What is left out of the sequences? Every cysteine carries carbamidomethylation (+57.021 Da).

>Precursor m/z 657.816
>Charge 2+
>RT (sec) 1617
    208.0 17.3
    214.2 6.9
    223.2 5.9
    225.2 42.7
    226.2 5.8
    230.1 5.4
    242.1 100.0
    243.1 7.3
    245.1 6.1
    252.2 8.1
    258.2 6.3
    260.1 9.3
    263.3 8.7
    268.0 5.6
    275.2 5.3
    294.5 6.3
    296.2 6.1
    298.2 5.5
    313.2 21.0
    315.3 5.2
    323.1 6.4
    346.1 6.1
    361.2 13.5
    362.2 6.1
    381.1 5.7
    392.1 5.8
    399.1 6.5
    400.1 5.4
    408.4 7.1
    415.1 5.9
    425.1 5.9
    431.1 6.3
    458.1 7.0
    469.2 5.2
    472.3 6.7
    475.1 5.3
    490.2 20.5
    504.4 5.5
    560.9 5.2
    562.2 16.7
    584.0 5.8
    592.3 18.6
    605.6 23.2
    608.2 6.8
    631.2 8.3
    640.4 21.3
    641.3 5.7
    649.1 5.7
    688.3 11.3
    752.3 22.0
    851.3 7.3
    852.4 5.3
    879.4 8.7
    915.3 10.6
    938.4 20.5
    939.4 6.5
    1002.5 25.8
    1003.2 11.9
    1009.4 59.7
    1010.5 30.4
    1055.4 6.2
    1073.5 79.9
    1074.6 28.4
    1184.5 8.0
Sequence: LQASYM(ox)DETLK
Chance of being right: 0.99
Calculated monoisotopic mass: 1313.6173 Da; Intensity explained: 49%; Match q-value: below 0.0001; From protein: Acetyl-coenzyme A carboxylase carboxyl transferase subunit alpha (accA, O34847); Location: 277-287; Observed mass: 1313.617 Da; Residues whose order the peaks leave open: L1-Q2, M6-D7, L10-K11
Marked peaks:
m/z 214.2: a2
m/z 225.2: b2-NH3
m/z 242.1: b2
m/z 260.1: y2
m/z 296.2: b3-NH3
m/z 313.2: b3
m/z 361.2: y3
m/z 472.3: y4-H2O
m/z 490.2: y4
m/z 592.3: y10-H2O++
m/z 752.3: y6
m/z 915.3: y7
m/z 1002.5: y8
m/z 1055.4: b9
m/z 1073.5: y9
m/z 1074.6: y9 iso1
m/z 1184.5: y10-NH3

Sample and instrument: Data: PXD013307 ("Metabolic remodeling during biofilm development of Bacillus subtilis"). Organism: Bacillus subtilis subsp. subtilis NCIB 3610 = ATCC 6051 = DSM 10. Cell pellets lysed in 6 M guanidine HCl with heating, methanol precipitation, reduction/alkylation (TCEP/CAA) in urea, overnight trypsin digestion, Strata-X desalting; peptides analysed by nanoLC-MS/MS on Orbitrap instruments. Recorded for this sample: strain: NCIB 3610; material: pellicle biofilm cells; time: 32 h. Peptides were generated by digestion with trypsin. MS/MS fragmentation: HCD. Expect fragment mass errors of up to 0.5 m/z.